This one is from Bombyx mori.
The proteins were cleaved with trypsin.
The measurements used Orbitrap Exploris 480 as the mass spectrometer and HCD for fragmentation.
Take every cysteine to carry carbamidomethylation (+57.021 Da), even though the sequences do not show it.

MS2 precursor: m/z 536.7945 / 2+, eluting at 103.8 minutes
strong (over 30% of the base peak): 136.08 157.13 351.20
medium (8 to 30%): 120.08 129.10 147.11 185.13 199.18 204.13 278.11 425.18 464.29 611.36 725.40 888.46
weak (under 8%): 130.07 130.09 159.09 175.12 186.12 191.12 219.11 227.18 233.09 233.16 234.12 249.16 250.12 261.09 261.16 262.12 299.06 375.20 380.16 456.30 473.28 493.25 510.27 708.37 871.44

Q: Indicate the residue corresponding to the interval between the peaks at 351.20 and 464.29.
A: A residue mass of 113.08, that of leucine or isoleucine (L/I), matches the observed gap of 113.09.

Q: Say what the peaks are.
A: y1+ at 147.11; y2+ at 204.13; y3+ at 351.20; y4+ at 464.29; y5+ at 611.36; y6+ at 725.40; y7+ at 888.46; b2+ at 185.13; y1-H2O+ at 129.10; y1-NH3+ at 130.09; y2-H2O+ at 186.12; y6-NH3+ at 708.37; y7-NH3+ at 871.44; a2+ at 157.13; internal FI-CO at 233.16; internal NF-CO at 234.12; internal YN-CO at 250.12; internal FI at 261.16; internal NF at 262.12; internal YN at 278.11; internal NFI at 375.20; internal YNF at 425.18; imm F at 120.08; imm Y at 136.08

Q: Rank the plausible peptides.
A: {"AIYNFIFGK": "99%"}

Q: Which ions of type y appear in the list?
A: y1, y2, y3, y4, y5, y6 and y7.